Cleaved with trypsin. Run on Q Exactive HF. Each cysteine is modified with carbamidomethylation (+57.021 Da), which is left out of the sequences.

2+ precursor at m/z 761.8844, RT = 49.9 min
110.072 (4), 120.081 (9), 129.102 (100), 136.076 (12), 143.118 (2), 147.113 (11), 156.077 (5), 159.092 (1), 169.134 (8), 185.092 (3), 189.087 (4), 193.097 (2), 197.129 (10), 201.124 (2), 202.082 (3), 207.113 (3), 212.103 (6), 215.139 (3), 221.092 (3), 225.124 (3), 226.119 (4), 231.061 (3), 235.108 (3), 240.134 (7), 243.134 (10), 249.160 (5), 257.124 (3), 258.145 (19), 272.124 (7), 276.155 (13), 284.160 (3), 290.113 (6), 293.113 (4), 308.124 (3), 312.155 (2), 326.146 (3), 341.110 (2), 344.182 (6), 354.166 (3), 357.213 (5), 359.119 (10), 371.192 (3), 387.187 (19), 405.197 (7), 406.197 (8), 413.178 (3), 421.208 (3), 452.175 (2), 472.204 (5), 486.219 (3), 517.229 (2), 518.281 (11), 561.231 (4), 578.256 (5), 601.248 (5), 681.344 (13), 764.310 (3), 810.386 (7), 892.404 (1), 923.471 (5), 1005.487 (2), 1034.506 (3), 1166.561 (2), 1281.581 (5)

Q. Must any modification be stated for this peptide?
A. Nope.

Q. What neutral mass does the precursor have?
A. Taking the proton mass 1.00728 off the m/z and then multiplying by 2 gives 1521.754 Da.

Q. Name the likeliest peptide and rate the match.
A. LKDDQLEYLEEK [99%]

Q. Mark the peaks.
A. y1-H2O+ = 129.102, imm Y = 136.076, y1+ = 147.113, y2-H2O+ = 258.145, y2+ = 276.155, b3+ = 357.213, int(DDQ) = 359.119, int(QLE) = 371.192, y3-H2O+ = 387.187, y3+ = 405.197, int(LEY) = 406.197, int(DDQL) = 472.204, int(DQLE) = 486.219, y4+ = 518.281, y5+ = 681.344, y6+ = 810.386, y7+ = 923.471, b8+ = 1005.487, y8-NH3+ = 1034.506, y9+ = 1166.561, y10+ = 1281.581

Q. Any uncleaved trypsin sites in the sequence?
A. Cleavage was missed after K2, for a total of 1.

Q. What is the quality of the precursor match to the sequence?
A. The deviation from the calculated m/z of 761.8854 is -1.3 ppm.

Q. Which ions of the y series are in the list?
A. y1, y2, y3, y4, y5, y6, y7, y9 and y10.

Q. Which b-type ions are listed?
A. b3 and b8.